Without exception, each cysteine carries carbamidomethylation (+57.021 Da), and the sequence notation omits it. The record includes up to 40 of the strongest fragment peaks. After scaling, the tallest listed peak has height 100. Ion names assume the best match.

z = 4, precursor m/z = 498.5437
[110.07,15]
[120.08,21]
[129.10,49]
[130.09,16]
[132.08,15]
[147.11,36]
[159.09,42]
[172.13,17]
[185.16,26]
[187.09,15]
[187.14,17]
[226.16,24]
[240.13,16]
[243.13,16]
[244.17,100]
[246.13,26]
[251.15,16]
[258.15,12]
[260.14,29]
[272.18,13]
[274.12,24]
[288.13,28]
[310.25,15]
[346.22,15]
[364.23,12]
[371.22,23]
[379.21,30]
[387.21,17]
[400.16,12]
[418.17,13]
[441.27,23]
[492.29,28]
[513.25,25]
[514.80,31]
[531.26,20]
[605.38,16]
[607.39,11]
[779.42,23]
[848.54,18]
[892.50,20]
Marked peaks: y1 +K 147.11, y2 +P 244.17, y5 +HLI 607.39, y7 +IQ 848.54, b2 +EK 258.15, b3 +C 418.17, b4 +I 531.26, y1-18 129.10, y1-17 130.09, y2-18 226.16, b2-18 240.13, b3-18 400.16, b4-18 513.25, int. HLI 364.23, int. IQH 379.21, int. CIL 387.21, int. IQHL 492.29, immonium H 110.07, immonium W 159.09
Best hit: EKCILVITWIQHLIPK
Confidence: probable, 90%
Mods: only the fixed ones | Error: +1.0 ppm | Matched intensity: 54% | Bonds covered: 7 of 15 | From protein: Proteasome activator complex subunit 2 (PSME2, Q9UL46) | Position in protein: 116-131 | Species: Homo sapiens | Stretches of unproven order: E1-K2, L5-W9, I10-Q11, H12-I14

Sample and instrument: Origin (species): Homo sapiens. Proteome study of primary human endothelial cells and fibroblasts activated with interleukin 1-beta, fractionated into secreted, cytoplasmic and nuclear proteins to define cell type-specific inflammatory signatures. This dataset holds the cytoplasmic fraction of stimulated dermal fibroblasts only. Sample conditions: material: primary fibroblasts; treatment: interleukin 1-beta; extract: cytoplasmic fraction; method: Q Exactive, data-dependent, label-free. Enzyme: trypsin. Fragmentation was done with HCD.